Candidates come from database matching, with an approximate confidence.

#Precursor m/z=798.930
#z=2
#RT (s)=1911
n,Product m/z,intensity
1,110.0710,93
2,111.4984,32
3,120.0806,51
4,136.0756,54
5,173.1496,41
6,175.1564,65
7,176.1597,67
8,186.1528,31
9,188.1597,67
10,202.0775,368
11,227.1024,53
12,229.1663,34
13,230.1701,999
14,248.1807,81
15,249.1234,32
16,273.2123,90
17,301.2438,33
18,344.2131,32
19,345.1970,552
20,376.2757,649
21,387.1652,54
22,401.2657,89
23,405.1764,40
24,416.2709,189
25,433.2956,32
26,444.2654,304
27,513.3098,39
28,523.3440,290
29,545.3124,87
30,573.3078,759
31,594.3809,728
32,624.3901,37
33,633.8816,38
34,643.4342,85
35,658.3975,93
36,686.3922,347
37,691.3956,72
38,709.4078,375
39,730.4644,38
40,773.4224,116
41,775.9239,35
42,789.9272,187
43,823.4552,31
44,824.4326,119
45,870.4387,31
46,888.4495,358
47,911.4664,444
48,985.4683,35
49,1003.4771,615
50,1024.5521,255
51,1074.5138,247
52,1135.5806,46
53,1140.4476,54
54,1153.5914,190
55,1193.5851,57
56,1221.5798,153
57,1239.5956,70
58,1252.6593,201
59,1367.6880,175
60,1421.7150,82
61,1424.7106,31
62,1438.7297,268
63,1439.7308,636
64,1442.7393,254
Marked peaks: 120.0806 (imm. F); 230.1701 (intact tag); 345.1970 (b1); 376.2757 (y1); 416.2709 (a2); 444.2654 (b2); 523.3440 (y2); 545.3124 (a3); 573.3078 (b3); 594.3809 (y3); 658.3975 (a4); 686.3922 (b4); 691.3956 (y4-H2O); 709.4078 (y4); 773.4224 (b5); 789.9272 (parent-H2O^2+); 824.4326 (y5); 870.4387 (b6-H2O); 888.4495 (b6); 911.4664 (y6); 985.4683 (b7-H2O); 1003.4771 (b7); 1024.5521 (y7); 1074.5138 (b8); 1135.5806 (y8-H2O); 1153.5914 (y8); 1193.5851 (a9); 1221.5798 (b9); 1252.6593 (y9)
Candidate sequences:
* [+229.1629]-DVEISDDAFK[+229.1629], 99%
Modified residues: a TMT 6/10/11-plex tag on the N-terminus and a TMT 6/10/11-plex tag on K10 | Formula: C65[13C]8H115N13[15N]2O24 | Explained intensity: 72% | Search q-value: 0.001 | Observed mass: 1595.845 Da

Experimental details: Sample source (organism): Chryseobacterium sp. P567. Experimental condition: strain: WX1; material: cells; time: 24 h; medium: doxycycline degradation medium. Enzyme used for proteolysis: trypsin. The peptide ions were fragmented by HCD; the mass spectrometer was Orbitrap Exploris 480.